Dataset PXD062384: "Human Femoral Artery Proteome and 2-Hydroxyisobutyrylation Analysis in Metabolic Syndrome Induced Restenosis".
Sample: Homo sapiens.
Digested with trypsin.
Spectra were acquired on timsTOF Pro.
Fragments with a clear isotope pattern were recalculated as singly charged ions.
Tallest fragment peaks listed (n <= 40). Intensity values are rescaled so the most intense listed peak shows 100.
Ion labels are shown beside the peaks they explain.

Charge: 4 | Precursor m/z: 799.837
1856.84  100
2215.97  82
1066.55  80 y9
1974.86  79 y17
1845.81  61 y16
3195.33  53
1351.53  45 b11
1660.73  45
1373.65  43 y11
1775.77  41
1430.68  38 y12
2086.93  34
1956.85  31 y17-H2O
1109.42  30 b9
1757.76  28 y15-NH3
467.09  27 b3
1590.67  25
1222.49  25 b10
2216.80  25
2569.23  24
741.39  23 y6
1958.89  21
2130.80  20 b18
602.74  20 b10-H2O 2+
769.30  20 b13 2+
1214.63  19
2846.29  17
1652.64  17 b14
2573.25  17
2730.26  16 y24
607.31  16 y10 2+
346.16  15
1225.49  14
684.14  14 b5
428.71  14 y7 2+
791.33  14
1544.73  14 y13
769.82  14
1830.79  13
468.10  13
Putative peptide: C[Cysteinyl]EDC[Carbamidomethyl]GKPLSIEADDNGC[Carbamidomethyl]FPLDGHVLC[Carbamidomethyl]R (confidence 85%)
Modifications: cysteinylation on C1, carbamidomethylation on C4, carbamidomethylation on C17 and carbamidomethylation on C26
Theoretical neutral mass: 3195.3188 Da
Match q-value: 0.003
From protein: Zyxin (ZYX, Q15942)
Location: 537-563
Order not fixed by the main ion series: C1-D3, C4-G5, K6-S9, A12-D13, P19-L20, G22-R27